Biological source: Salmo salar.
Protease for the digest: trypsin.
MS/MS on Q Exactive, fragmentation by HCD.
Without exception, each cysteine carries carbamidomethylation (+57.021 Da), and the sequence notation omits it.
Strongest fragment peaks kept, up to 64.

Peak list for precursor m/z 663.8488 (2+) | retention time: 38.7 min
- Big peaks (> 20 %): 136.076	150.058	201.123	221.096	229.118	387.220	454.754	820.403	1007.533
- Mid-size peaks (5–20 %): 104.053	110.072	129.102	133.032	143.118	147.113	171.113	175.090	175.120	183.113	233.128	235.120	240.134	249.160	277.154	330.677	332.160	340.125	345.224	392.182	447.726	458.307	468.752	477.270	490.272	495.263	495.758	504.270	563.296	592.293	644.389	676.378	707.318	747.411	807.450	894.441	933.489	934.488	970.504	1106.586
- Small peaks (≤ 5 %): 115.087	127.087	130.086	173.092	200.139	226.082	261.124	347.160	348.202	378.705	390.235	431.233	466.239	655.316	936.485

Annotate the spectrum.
[(136.076, "immonium Y"), (150.058, "y1"), (221.096, "y2"), (1007.533, "b9"), (387.220, "b7++"), (171.113, "internal AV"), (676.378, "b6"), (235.120, "internal PH"), (504.270, "b9++"), (143.118, "internal AV-CO"), (468.752, "b8++"), (563.296, "internal PHLTN"), (233.128, "internal PY-CO"), (104.053, "immonium M"), (332.160, "internal PYA"), (110.072, "immonium H"), (495.758, "b9-NH3++"), (495.263, "b9-H2O++"), (466.239, "internal HLTN"), (261.124, "internal PY"), (348.202, "b3"), (378.705, "b7-NH3++"), (936.485, "b8")]

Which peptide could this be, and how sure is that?
LPHLTNPYAVAM [0.99]

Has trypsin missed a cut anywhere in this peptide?
None were missed.

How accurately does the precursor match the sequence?
Calculation gives m/z 663.8474, hence an error of +2.1 ppm.